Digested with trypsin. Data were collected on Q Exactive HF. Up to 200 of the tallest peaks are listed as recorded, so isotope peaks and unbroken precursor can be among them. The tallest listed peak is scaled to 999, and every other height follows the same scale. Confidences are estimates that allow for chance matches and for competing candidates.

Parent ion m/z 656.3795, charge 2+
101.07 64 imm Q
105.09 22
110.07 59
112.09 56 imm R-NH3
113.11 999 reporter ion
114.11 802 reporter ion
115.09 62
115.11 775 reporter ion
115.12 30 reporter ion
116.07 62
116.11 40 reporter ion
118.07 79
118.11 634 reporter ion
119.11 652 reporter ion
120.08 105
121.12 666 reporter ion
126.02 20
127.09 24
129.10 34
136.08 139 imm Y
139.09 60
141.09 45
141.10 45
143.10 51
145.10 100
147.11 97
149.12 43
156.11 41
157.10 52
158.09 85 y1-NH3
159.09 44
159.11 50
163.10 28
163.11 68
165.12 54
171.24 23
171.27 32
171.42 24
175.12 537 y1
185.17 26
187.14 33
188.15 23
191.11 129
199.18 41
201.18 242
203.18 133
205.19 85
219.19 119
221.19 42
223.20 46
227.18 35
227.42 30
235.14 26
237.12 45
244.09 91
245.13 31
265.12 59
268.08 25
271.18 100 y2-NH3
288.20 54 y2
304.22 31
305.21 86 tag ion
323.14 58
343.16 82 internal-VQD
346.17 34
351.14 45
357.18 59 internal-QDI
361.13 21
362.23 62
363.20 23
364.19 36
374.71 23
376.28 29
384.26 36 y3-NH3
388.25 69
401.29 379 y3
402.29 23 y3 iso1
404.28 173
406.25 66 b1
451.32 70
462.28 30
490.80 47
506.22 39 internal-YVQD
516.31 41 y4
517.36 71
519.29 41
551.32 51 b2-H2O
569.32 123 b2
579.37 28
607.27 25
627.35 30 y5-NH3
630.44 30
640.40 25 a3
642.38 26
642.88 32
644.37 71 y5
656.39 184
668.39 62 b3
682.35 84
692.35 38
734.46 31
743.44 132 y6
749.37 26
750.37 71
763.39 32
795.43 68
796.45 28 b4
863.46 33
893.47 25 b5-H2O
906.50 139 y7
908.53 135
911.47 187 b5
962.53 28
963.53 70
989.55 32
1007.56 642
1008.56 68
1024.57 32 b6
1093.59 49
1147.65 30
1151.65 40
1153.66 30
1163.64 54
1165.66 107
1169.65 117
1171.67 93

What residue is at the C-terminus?
Arginine, written R.

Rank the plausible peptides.
(itraq8)-TYVQDILR
Chance of being right: 99%
Could also be: -

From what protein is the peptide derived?
Nitric oxide synthase (A0A8C2P3J6), residues 1137 to 1144; it is shared, with other genes numbering 3.